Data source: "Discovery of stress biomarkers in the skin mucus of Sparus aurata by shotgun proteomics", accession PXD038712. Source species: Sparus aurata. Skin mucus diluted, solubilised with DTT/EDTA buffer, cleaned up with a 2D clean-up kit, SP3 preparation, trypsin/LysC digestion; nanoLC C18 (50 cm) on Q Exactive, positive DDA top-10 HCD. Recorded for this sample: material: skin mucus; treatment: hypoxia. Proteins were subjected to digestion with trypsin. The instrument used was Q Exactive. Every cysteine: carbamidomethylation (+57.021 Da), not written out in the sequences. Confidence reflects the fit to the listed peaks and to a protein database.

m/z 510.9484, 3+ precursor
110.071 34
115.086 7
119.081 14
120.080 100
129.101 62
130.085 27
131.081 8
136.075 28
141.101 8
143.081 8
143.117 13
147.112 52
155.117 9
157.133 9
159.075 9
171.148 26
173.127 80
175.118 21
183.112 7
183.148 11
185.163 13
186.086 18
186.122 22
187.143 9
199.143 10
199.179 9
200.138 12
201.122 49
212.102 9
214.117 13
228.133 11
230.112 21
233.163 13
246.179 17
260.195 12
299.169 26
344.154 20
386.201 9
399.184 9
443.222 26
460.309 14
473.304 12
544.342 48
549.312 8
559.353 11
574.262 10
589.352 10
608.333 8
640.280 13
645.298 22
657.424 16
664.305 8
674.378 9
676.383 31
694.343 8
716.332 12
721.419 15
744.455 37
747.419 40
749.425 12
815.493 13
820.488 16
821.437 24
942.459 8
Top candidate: TQNVMAAASIANIVK
Probability correct: 99%
Formula: C65H115N19O21S; Error: -0.1 ppm; Bonds covered: 12 of 14; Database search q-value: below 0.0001; Protein's organism: Sparus aurata; Stretches of unproven order: T1-Q2, N12-I13
Annotation: y1-18 = 129.101, y1-17 = 130.085, y1 = 147.112, b2-18 = 212.102, int. AAA = 214.117, b2 = 230.112, y2 = 246.179, int. IAN = 299.169, b3 = 344.154, int. SIAN = 386.201, b4 = 443.222, y4 = 473.304, y5 = 544.342, b5 = 574.262, b6 = 645.298, y6 = 657.424, b7 = 716.332, y7 = 744.455, y8 = 815.493